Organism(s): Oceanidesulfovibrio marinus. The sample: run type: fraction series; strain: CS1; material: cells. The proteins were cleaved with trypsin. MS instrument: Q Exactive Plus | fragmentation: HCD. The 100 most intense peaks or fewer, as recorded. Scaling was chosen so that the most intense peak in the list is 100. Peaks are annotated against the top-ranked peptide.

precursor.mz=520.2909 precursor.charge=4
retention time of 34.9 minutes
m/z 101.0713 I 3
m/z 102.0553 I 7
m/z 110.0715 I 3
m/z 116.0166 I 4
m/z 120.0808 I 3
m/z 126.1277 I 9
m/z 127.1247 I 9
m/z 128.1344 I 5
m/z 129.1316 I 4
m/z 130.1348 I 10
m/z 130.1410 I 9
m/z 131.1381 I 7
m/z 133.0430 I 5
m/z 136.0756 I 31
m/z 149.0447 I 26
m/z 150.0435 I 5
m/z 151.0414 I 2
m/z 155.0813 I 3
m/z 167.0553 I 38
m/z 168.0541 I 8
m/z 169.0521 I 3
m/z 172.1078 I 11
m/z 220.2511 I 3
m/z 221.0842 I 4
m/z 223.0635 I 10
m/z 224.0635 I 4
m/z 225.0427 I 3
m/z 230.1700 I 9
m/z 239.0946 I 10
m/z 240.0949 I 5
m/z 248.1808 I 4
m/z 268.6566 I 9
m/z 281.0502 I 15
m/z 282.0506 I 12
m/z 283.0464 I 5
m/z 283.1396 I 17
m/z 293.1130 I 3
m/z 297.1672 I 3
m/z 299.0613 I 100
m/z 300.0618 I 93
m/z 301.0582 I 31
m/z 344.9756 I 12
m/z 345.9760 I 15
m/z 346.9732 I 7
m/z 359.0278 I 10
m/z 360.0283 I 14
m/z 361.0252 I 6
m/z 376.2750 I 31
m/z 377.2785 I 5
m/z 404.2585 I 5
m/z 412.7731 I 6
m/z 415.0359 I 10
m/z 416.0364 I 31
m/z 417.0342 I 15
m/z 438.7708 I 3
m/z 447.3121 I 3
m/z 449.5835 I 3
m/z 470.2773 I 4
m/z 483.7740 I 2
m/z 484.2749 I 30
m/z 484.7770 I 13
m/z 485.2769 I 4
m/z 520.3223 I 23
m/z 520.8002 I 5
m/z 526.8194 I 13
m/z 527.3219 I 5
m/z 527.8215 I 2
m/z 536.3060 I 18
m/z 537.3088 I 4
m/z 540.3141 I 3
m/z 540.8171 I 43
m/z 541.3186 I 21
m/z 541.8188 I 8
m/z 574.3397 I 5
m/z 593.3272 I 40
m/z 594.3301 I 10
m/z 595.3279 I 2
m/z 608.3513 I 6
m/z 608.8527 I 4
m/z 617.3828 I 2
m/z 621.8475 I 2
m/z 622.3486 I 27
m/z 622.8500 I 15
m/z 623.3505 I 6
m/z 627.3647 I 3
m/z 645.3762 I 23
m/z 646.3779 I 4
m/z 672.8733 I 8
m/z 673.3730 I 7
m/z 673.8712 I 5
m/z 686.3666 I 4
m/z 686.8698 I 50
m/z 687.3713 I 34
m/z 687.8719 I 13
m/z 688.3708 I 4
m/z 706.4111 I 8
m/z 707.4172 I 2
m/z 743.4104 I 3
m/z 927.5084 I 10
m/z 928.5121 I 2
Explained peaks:
102.06 → immonium E
126.13 → reporter
127.12 → reporter
128.13 → reporter
129.13 → reporter
130.13 → reporter
130.14 → reporter
131.14 → reporter
133.04 → immonium C(cam)
136.08 → immonium Y
230.17 → whole tag
268.66 → y(2)(2+)
297.17 → y(3)(2+)
376.28 → y(1)
377.28 → y(1)+i
404.26 → b(3)(2+)
484.27 → b(4)(2+)
484.78 → b(4)(2+)+i
485.28 → b(4)(2+)+2i
536.31 → y(2)
537.31 → y(2)+i
540.82 → b(5)(2+)
541.32 → b(5)(2+)+i
541.82 → b(5)(2+)+2i
593.33 → y(3)
594.33 → y(3)+i
595.33 → y(3)+2i
622.35 → b(6)(2+)
622.85 → b(6)(2+)+i
623.35 → b(6)(2+)+2i
686.87 → b(7)(2+)
687.37 → b(7)(2+)+i
687.87 → b(7)(2+)+2i
688.37 → b(7)(2+)+3i
706.41 → y(4)
707.42 → y(4)+i
743.41 → b(8)(2+)
Peptide: [+229.1629]-K[+229.1629]GYC[+57.0215]LYELGC[+57.0215]K[+229.1629]
ID confidence: 99%
Modifications: a TMT 6/10/11-plex tag on the N-terminus, a TMT 6/10/11-plex tag on K1, carbamidomethylation on C4, carbamidomethylation on C10 and a TMT 6/10/11-plex tag on K11; Molecular formula: C85[13C]12H155N18[15N]3O24S2; Protein match: cytochrome-c3 hydrogenase (DQK91_07030, A0A6P1ZIM3); Location: 260-270; Order taken from the database: K1-Y3